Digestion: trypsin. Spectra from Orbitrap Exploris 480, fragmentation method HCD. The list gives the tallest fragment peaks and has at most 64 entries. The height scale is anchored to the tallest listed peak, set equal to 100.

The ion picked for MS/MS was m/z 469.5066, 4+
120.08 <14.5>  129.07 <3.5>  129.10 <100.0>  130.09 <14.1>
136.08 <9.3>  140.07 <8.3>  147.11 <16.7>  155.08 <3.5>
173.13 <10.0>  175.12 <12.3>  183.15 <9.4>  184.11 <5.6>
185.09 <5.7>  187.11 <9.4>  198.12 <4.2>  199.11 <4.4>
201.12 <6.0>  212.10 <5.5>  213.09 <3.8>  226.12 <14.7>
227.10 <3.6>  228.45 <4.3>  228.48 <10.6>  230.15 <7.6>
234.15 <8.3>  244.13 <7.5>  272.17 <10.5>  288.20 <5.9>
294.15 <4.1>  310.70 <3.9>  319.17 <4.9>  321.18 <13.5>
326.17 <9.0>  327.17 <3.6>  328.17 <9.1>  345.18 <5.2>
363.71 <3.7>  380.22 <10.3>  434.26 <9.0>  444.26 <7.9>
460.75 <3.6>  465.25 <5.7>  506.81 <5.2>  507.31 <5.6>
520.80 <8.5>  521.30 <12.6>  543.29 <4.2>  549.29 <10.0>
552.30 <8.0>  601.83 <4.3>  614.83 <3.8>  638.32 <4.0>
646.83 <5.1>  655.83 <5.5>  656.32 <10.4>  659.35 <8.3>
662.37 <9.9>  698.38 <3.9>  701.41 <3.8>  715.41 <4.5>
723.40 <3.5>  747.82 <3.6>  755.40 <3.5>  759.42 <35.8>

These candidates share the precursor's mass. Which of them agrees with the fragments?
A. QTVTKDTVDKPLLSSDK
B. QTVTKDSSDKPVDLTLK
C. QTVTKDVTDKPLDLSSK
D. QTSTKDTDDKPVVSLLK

Best fit: C
The counts of b and y ions that match are 9 for A, 4 for B, 13 for C and 1 for D.

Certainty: high, 99%
Peak annotations: y(1)-H2O at 129.10 | y(1)-NH3 at 130.09 | y(1) at 147.11 | b(2)-H2O at 212.10 | b(2)-NH3 at 213.09 | y(2) at 234.15 | y(3) at 321.18 | internal PLD at 326.17 | internal TKD-H2O at 327.17 | b(6)-H2O++ at 328.17 | internal TKD at 345.18 | y(7)++ at 380.22 | y(4) at 434.26 | y(8)++ at 444.26 | p-NH3++++ at 465.25 | y(10)-H2O++ at 543.29 | y(5) at 549.29 | y(10)++ at 552.30 | y(11)++ at 601.83 | b(6)-NH3 at 656.32 | y(12)++ at 659.35 | y(6) at 662.37 | y(13)++ at 723.40 | b(7)-NH3 at 755.40 | y(7) at 759.42